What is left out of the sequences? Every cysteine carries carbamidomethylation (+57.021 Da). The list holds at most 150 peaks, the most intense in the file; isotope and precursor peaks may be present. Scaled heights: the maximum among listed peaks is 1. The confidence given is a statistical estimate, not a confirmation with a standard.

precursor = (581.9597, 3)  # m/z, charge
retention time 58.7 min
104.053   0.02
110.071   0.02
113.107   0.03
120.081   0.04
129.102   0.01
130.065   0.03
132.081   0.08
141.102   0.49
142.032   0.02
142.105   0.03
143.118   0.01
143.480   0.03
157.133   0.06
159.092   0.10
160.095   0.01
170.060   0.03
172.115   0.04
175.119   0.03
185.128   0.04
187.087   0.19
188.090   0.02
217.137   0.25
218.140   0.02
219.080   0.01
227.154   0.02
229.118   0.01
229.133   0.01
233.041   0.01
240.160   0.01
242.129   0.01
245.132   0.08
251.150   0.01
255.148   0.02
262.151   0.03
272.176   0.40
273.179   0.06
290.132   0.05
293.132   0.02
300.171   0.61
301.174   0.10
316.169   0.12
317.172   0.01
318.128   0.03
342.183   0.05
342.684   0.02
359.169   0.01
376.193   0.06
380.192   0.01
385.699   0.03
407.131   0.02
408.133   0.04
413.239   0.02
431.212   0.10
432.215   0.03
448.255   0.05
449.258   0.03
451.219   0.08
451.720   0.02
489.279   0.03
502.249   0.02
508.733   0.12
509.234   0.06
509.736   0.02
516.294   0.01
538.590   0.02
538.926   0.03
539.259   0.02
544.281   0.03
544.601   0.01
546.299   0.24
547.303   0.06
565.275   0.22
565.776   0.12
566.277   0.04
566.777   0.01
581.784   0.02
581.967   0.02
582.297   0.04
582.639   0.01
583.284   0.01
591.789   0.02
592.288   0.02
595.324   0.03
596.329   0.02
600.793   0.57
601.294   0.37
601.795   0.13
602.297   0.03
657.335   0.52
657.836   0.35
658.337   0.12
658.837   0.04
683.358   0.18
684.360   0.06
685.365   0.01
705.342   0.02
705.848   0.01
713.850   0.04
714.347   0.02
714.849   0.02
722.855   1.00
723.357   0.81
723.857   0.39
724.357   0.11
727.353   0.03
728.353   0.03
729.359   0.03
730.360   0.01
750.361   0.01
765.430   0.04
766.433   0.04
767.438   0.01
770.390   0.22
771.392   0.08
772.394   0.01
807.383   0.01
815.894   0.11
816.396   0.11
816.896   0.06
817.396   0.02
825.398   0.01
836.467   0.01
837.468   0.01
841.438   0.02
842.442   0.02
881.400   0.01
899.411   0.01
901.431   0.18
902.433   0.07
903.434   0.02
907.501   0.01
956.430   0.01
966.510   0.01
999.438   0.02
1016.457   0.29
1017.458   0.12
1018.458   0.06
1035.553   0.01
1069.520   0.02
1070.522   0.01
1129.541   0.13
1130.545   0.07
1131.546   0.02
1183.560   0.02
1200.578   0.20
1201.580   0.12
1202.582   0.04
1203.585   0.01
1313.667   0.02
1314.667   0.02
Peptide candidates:
#1 LWMIALDMSHGINSR	99%
Modifications: none; Error: -1.4 ppm; Bonds covered: 14 of 14; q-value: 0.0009; Protein match: Condensin complex subunit 1 (dpy-28, Q9U2M1); Species: Caenorhabditis elegans; Neutral mass: 1742.857 Da; Order taken from the database: none
Peak assignments: 175.12 y1, 262.15 y2, 376.19 y3, 489.28 y4, 546.30 y5, 683.36 y6, 342.18 y6++, 770.39 y7, 385.70 y7++, 901.43 y8, 451.22 y8++, 1016.46 y9, 508.73 y9++, 1129.54 y10, 565.28 y10++, 1200.58 y11, 600.79 y11++, 1313.67 y12, 657.34 y12++, 722.86 y13++, 815.89 y14++, 300.17 b2, 431.21 b3, 359.17 y3-NH3, 999.44 y9-NH3, 1183.56 y11-NH3, 591.79 y11-H2O++, 713.85 y13-H2O++, 807.38 y14-NH3++, 272.18 a2, 157.13 int(IA-CO), 185.13 int(IA), 217.14 int(MI-CO), 219.08 int(MS), 229.12 int(LD), 245.13 int(MI), 290.13 int(WM-CO), 316.17 int(MIA), 318.13 int(WM), 413.24 int(IALD), 502.25 int(WMIA), 104.05 immonium M, 110.07 immonium H, 159.09 immonium W, 160.10 immonium W 13C, 218.14 int(MI-CO) 13C, 273.18 a2 13C, 301.17 b2 13C, 317.17 int(MIA) 13C, 342.68 y6++ 13C, 432.22 b3 13C, 451.72 y8++ 13C, 509.23 y9++ 13C, 509.74 y9++ 13C2, 547.30 y5 13C, 565.78 y10++ 13C, 566.28 y10++ 13C2, 566.78 y10++ 13C3, 592.29 y11-H2O++ 13C, 601.29 y11++ 13C, 601.80 y11++ 13C2, 602.30 y11++ 13C3, 657.84 y12++ 13C, 658.34 y12++ 13C2, 658.84 y12++ 13C3, 684.36 y6 13C, 685.37 y6 13C2, 714.35 y13-H2O++ 13C, 714.85 y13-H2O++ 13C2, 723.36 y13++ 13C, 723.86 y13++ 13C2, 724.36 y13++ 13C3, 771.39 y7 13C, 772.39 y7 13C2, 816.40 y14++ 13C, 816.90 y14++ 13C2, 817.40 y14++ 13C3, 902.43 y8 13C, 903.43 y8 13C2, 1017.46 y9 13C, 1018.46 y9 13C2, 1130.55 y10 13C, 1131.55 y10 13C2, 1201.58 y11 13C, 1202.58 y11 13C2, 1203.59 y11 13C3, 1314.67 y12 13C

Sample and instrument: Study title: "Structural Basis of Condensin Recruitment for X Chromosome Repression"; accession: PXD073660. The sample is from Caenorhabditis elegans. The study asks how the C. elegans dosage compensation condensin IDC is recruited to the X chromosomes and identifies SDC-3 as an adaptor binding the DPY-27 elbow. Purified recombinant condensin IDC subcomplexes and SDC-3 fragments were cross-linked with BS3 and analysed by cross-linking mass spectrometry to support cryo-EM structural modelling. Experimental condition: treatment: BS3 cross-linking; dose: 0.5 mM BS3; extract: in-gel trypsin digest of cross-linked bands. Proteins were cut into peptides with trypsin. Measurements were performed with Orbitrap Ascend as the instrument.